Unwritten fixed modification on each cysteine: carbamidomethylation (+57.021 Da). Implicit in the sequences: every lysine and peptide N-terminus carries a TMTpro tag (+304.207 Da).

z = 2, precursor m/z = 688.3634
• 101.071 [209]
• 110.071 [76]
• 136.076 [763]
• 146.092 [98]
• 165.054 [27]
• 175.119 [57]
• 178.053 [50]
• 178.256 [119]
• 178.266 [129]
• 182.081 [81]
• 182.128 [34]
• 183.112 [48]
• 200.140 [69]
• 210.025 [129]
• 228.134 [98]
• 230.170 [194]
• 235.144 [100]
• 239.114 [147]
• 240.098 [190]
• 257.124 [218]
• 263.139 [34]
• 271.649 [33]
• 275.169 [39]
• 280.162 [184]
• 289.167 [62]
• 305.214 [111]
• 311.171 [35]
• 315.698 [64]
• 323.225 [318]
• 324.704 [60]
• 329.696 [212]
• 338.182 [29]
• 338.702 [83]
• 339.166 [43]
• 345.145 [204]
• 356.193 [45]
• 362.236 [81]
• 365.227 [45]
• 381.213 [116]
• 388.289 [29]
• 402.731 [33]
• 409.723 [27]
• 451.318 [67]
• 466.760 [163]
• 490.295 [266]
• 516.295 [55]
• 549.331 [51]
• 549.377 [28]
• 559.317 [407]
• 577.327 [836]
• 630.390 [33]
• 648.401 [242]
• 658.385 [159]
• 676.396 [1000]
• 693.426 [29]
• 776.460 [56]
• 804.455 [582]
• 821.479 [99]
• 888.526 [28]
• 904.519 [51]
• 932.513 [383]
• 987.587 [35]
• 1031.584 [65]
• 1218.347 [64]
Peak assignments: 182.08 = y1 +Y, 345.15 = y2 +Y, 362.24 = b1 +G, 490.30 = b2 +Q, 577.33 = b3 +S, 676.40 = b4 +V, 804.46 = b5 +Q, 932.51 = b6 +Q, 1031.58 = b7 +V, 559.32 = b3-H2O, 658.39 = b4-H2O, 549.33 = a3, 648.40 = a4, 776.46 = a5, 904.52 = a6, 200.14 = int VQ-CO, 228.13 = int VQ, 235.14 = int VY-CO, 257.12 = int QQ, 263.14 = int VY, 356.19 = int VQQ, 101.07 = imm(Q), 136.08 = imm(Y), 305.21 = intact tag
Best candidate: GQSVQQVYY
Confidence: 0.99
Close rivals: none found
Modifications: only the fixed ones; Backbone bonds with an ion: 8 of 8; Protein: Myosin-6 (Myh6, Q02566); Location: 415-423

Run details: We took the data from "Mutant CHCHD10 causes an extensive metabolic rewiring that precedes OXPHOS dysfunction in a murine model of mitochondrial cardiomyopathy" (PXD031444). Biological source: Mus musculus. Sample details: material: heart. enzyme=trypsin. The instrument was Orbitrap Fusion Lumos, and the fragmentation method was HCD.